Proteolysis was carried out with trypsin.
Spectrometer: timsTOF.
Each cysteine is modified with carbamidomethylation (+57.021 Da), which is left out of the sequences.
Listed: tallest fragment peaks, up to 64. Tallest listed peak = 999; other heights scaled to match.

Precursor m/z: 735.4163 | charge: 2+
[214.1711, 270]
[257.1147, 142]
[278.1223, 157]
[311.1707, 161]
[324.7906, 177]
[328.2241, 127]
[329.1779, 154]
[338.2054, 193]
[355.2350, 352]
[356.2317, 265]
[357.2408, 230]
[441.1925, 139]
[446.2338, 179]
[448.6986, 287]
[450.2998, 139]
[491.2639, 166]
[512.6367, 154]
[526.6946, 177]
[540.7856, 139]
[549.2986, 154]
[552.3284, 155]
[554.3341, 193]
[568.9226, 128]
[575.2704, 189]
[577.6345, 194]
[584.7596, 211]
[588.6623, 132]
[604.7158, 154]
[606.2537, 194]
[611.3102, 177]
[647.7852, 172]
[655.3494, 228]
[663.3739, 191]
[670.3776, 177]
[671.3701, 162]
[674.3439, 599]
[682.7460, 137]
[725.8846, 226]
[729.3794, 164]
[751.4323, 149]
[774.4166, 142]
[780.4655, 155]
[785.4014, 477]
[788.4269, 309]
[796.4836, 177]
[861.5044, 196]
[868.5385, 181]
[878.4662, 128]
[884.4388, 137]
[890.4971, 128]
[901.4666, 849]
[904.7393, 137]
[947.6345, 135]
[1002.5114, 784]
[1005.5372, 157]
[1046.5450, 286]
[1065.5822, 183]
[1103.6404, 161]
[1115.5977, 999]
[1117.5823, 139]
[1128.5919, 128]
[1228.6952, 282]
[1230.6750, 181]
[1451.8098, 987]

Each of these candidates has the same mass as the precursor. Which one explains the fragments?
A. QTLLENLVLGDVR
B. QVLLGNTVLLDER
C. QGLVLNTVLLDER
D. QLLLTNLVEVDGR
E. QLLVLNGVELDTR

Candidate D.

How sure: almost certain, 99%
Peak identities: 446.2338 y4+, 575.2704 y5+, 674.3439 y6+, 901.4666 y8+, 1002.5114 y9+, 1115.5977 y10+, 1228.6952 y11+, 355.2350 b3+, 796.4836 b7+, 884.4388 y8-NH3+, 549.2986 y10-H2O++, 338.2054 b3-NH3+, 450.2998 b4-H2O+, 552.3284 b5-NH3+, 311.1707 int(LTN-H2O), 329.1779 int(LTN)